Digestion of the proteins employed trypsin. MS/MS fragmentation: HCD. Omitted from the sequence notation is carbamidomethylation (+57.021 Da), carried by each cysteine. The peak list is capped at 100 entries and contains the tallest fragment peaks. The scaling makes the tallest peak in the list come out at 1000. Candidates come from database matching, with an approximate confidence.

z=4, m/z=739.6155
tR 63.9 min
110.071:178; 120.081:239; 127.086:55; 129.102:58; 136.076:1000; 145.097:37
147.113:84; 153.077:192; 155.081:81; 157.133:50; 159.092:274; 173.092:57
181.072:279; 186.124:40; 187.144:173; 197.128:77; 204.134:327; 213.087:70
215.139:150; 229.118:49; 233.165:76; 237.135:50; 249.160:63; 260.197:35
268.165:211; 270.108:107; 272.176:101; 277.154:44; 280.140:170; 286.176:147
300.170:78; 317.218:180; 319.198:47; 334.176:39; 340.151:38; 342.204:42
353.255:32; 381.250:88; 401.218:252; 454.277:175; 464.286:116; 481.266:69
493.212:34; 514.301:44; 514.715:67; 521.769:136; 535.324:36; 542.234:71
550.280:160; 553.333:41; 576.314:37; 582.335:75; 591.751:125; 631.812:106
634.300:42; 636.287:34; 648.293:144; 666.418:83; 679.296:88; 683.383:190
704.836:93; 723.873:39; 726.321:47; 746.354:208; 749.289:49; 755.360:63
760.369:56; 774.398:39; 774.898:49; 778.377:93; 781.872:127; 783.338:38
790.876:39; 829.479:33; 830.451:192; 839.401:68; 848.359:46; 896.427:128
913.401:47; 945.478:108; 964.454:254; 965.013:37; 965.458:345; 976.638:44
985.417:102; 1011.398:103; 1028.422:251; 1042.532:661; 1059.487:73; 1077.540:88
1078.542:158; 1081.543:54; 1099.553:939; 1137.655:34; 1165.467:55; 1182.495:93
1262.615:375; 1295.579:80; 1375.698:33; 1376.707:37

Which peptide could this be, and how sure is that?
(+43.01)-HVFDHFSDPGLLTALYGPDFTQHLGK [99%]

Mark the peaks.
immonium H: 110.071
immonium F: 120.081
internal-PG-CO: 127.086
y1-H2O: 129.102
immonium Y: 136.076
internal-TA-CO: 145.097
y1: 147.113
a1: 153.077
internal-PG: 155.081
internal-TA: 173.092
b1: 181.072
y2-H2O: 186.124
internal-LT-CO: 187.144
internal-LT-H2O: 197.128
y2: 204.134
internal-DP: 213.087
internal-LT: 215.139
internal-LY-CO: 249.160
internal-PGL: 268.165
internal-DPG: 270.108
internal-LY: 277.154
b2: 280.140
internal-LTA: 286.176
y3: 317.218
internal-LYG: 334.176
b5(2+): 340.151
internal-PGLL: 381.250
y4: 454.277
b8(2+): 514.715
y9(2+): 521.769
b4: 542.234
y10(2+): 550.280
internal-PGLLTA: 553.333
y5: 582.335
b10(2+): 591.751
y11(2+): 631.812
b11(2+): 648.293
b5: 679.296
y6: 683.383
b12(2+): 704.836
y13(2+): 723.873
internal-PDFTQH: 726.321
b13-H2O(2+): 746.354
b13(2+): 755.360
y14(2+): 774.398
y14(2+) isotope: 774.898
b14-H2O(2+): 781.872
b14(2+): 790.876
y7: 830.451
b7: 913.401
y8: 945.478
b8: 1028.422
y9: 1042.532
y10-H2O: 1081.543
y10: 1099.553
b10: 1182.495
y11: 1262.615
b11: 1295.579
y12: 1375.698
y12 isotope: 1376.707